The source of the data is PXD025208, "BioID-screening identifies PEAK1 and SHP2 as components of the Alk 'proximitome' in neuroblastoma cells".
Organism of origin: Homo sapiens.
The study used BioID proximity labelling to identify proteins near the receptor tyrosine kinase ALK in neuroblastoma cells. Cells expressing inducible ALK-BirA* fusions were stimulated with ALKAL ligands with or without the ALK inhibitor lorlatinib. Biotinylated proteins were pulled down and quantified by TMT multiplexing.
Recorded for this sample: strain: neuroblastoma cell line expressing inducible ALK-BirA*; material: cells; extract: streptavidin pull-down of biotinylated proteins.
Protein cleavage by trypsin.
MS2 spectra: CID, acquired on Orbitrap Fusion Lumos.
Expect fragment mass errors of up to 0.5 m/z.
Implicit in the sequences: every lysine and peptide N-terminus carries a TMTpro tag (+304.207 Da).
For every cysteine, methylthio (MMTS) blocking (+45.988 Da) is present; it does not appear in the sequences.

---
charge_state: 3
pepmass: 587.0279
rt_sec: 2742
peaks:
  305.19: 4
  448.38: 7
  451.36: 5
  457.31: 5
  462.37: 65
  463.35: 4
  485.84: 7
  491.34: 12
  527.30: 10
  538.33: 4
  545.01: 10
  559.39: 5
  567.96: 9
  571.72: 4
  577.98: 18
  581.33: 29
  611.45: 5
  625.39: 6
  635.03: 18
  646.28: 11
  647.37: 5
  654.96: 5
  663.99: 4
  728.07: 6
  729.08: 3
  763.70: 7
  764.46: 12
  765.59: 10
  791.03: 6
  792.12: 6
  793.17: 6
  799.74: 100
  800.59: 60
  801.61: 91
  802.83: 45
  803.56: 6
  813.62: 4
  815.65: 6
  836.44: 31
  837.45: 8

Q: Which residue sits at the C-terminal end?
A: Lysine, written K.

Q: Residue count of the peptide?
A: Residue count: 7.

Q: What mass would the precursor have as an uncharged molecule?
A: M = (m/z − 1.00728) × 3 = 1758.062 Da.

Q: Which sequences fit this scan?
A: WKPNSSK
ID confidence: secure, 99%

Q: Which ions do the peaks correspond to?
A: 462.37 [b2²⁺] | 836.44 [y5] | 581.33 [p-H2O³⁺] | 635.03 [y6²⁺] | 491.34 [b1] | 646.28 [b6-H2O²⁺ or b6-NH3²⁺] | 567.96 [b4²⁺] | 837.45 [y5+i] | 625.39 [y3] | 611.45 [b5²⁺] | 451.36 [y1] | 654.96 [b6²⁺] | 538.33 [y2]